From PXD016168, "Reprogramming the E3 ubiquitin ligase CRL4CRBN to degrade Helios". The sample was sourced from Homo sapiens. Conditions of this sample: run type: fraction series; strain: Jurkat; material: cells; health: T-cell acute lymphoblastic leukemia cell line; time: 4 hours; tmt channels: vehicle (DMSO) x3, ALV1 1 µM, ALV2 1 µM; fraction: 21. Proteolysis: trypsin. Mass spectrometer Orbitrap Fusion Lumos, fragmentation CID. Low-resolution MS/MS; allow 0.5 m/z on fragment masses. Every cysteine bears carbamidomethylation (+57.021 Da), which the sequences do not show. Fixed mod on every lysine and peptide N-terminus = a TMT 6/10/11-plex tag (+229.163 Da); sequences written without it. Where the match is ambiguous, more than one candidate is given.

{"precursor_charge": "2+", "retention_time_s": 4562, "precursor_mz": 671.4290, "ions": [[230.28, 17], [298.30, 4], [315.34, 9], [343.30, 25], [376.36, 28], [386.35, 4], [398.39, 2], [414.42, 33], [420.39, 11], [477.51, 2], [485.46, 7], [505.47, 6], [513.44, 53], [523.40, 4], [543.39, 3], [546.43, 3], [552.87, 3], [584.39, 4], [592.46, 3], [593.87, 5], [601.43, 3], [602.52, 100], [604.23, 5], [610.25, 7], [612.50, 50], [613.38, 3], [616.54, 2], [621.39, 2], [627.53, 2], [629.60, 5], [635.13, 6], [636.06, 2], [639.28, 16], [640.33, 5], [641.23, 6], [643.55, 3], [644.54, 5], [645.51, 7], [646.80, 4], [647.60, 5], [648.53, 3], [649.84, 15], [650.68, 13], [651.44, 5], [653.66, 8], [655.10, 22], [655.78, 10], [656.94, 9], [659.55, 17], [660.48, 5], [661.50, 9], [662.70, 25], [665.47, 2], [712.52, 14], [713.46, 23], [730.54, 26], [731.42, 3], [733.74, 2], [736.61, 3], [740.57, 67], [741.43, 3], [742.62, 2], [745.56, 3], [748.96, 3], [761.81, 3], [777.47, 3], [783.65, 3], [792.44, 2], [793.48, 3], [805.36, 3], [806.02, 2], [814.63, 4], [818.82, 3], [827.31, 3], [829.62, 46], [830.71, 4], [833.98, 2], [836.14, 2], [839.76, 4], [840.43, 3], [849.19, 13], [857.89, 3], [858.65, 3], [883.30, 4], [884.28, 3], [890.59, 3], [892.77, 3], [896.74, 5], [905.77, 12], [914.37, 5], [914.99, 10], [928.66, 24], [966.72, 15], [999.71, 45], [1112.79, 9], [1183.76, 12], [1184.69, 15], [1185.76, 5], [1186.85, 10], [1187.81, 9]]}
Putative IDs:
1. IAVVQPEK (99%)
Modified residues: only the fixed ones; Share of listed intensity explained: 58%; Cleavages seen: 7 of 7; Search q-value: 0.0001; Observed mass: 1340.843 Da; Residues whose order the peaks leave open: none
Identified fragments: 376.36 = y(1)+, 505.47 = y(2)+, 602.52 = y(3)+, 730.54 = y(4)+, 829.62 = y(5)+, 928.66 = y(6)+, 999.71 = y(7)+, 343.30 = b(1)+, 414.42 = b(2)+, 513.44 = b(3)+, 612.50 = b(4)+, 740.57 = b(5)+, 966.72 = b(7)+, 712.52 = y(4)-H2O+, 713.46 = y(4)-NH3+, 315.34 = a(1)+, 386.35 = a(2)+, 485.46 = a(3)+, 662.70 = precursor-H2O++, 613.38 = b(4)+ iso1, 731.42 = y(4)+ iso1, 741.43 = b(5)+ iso1, 830.71 = y(5)+ iso1